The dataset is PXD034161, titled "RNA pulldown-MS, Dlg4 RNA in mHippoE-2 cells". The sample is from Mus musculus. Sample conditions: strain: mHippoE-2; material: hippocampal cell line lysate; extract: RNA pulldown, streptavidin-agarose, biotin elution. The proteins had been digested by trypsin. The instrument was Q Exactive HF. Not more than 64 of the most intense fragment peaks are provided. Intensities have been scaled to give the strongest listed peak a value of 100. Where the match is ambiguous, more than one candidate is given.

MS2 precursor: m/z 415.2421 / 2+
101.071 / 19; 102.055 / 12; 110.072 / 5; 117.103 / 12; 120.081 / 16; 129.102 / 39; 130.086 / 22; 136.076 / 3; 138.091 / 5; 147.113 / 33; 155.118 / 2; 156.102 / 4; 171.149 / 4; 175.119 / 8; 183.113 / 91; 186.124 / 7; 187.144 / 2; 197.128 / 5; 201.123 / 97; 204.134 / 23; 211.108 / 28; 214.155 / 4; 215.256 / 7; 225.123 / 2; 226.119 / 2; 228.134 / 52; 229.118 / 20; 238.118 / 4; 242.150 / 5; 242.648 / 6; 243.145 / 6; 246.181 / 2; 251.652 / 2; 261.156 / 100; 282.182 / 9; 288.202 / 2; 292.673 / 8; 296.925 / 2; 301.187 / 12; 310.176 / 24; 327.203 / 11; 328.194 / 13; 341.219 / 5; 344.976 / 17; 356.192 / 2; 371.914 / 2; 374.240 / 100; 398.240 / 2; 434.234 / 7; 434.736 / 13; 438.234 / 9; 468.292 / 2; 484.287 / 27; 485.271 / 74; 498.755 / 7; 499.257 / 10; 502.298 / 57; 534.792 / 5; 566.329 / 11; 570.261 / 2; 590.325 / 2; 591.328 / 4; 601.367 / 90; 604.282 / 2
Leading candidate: EVVQLGGK - secure
Molecular formula: C36H64N10O12
Calculated mass: 828.4705 Da
Precursor mass error: -1.0 ppm
Share of listed intensity explained: 73%
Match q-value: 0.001
Species: Mus musculus
Peaks accounted for:
101.071 / 19 imm. Q; 102.055 / 12 a1; 110.072 / 5 unassigned; 117.103 / 12 unassigned; 120.081 / 16 unassigned; 129.102 / 39 y1-18; 130.086 / 22 y1-17; 136.076 / 3 unassigned; 138.091 / 5 unassigned; 147.113 / 33 y1; 155.118 / 2 unassigned; 156.102 / 4 unassigned; 171.149 / 4 unassigned; 175.119 / 8 unassigned; 183.113 / 91 unassigned; 186.124 / 7 y2-18; 187.144 / 2 unassigned; 197.128 / 5 unassigned; 201.123 / 97 a2; 204.134 / 23 y2; 211.108 / 28 b2-18; 214.155 / 4 internal QL-28; 215.256 / 7 unassigned; 225.123 / 2 unassigned; 226.119 / 2 unassigned; 228.134 / 52 internal VQ; 229.118 / 20 b2; 238.118 / 4 unassigned; 242.150 / 5 internal QL; 242.648 / 6 unassigned; 243.145 / 6 y3-18; 246.181 / 2 unassigned; 251.652 / 2 y5(2+); 261.156 / 100 y3; 282.182 / 9 unassigned; 288.202 / 2 unassigned; 292.673 / 8 y6-17(2+); 296.925 / 2 unassigned; 301.187 / 12 y6(2+); 310.176 / 24 b3-18; 327.203 / 11 internal VVQ; 328.194 / 13 unassigned; 341.219 / 5 internal VQL; 344.976 / 17 unassigned; 356.192 / 2 internal QLGG; 371.914 / 2 unassigned; 374.240 / 100 y4; 398.240 / 2 internal VQLG; 434.234 / 7 unassigned; 434.736 / 13 unassigned; 438.234 / 9 b4-18; 468.292 / 2 unassigned; 484.287 / 27 unassigned; 485.271 / 74 y5-17; 498.755 / 7 unassigned; 499.257 / 10 unassigned; 502.298 / 57 y5; 534.792 / 5 unassigned; 566.329 / 11 unassigned; 570.261 / 2 unassigned; 590.325 / 2 unassigned; 591.328 / 4 unassigned; 601.367 / 90 y6; 604.282 / 2 unassigned